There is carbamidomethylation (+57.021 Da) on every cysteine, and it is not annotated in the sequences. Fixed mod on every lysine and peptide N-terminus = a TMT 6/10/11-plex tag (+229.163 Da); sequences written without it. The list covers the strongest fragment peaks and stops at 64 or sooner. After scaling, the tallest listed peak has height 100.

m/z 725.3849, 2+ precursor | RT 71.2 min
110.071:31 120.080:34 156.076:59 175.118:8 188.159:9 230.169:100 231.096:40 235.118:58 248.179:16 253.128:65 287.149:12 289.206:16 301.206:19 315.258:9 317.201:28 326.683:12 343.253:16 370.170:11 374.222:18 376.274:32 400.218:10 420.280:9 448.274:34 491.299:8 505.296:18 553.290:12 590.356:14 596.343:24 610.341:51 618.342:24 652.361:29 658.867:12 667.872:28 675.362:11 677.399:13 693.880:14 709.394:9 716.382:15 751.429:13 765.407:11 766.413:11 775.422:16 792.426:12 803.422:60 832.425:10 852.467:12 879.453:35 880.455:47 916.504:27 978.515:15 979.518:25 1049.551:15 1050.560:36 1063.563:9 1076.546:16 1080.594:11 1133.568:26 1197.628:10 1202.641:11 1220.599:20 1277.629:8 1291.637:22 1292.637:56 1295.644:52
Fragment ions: imm F 120.080, cleaved tag 230.169, y2 231.096, a1 289.206, b1 317.201, y3-NH3 370.170, b2 374.222, b9^2 610.341, b4 618.342, b10^2 658.867, b5 675.362, parent-H2O^2 716.382, a6 775.422, b6 803.422, y7 832.425, b7 916.504, b8 1063.563, y9 1076.546, y10 1133.568, b9-NH3 1202.641
Matches:
* SGPFGQIFRPD (0.50)
* SGPFGQLFRPD (0.50)
Mass alone cannot separate the I and L versions.

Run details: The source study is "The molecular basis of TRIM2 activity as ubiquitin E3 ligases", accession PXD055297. Species in the dataset: Homo sapiens and Mus musculus. The sample: method: TMT isobaric labelling, high pH reversed-phase fractionation, nanoLC-MS/MS DDA; fraction: fraction 3. Digestion of the proteins employed trypsin. Method used for fragmentation: HCD.